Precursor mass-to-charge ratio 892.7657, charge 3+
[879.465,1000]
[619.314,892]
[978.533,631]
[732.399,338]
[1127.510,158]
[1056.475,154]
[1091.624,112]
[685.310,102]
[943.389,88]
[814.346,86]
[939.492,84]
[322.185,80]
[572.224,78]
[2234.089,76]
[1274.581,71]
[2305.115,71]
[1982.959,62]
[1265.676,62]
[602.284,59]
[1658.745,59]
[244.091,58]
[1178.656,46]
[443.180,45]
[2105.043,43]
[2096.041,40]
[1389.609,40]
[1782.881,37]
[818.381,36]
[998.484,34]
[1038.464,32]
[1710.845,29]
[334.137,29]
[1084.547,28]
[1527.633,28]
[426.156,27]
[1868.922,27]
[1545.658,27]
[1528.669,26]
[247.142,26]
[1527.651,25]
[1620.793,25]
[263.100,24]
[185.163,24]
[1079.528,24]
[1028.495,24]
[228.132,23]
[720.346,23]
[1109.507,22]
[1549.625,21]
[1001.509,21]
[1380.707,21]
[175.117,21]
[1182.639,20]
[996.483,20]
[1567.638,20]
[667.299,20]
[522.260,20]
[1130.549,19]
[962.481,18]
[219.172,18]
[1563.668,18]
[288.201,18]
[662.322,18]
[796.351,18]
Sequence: GADQAELEEIAFDSSLVFIPAEFR with a sodium ion in place of a proton (+21.982 Da) (unlocalised) - very likely
Taxon: Homo sapiens
Observed mass: 2675.275 Da
What each peak is: 175.117: y1+ +R, 322.185: y2+ +F, 522.260: y4+ +AE, 619.314: y5+ +P, 732.399: y6+ +I, 879.465: y7+ +F, 978.533: y8+ +V, 1091.624: y9+ +L, 1178.656: y10+ +S, 1265.676: y11+ +S, 1620.793: y14+ +AFD(+21.98), 996.483: y17++ +EEI, 2105.043: y18+ +L, 2234.089: y19+ +E, 2305.115: y20+ +A, 244.091: b3+ +GAD, 443.180: b5+ +QA, 572.224: b6+ +E, 685.310: b7+ +L, 814.346: b8+ +E, 943.389: b9+ +E, 1056.475: b10+ +I, 1127.510: b11+ +A, 1274.581: b12+ +F, 602.284: y5-NH3+, 426.156: b5-NH3+, 667.299: b7-H2O+, 1038.464: b10-H2O+, 1109.507: b11-H2O+, 1567.638: b15-H2O+, 247.142: VF internal

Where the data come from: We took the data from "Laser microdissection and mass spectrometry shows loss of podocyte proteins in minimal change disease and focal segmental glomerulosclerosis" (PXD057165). Organism of origin: Homo sapiens. Experimental condition: material: kidney glomeruli (laser-microdissected, FFPE biopsy); clinical group: membranous nephropathy. Enzyme: trypsin. Instrument = Q Exactive.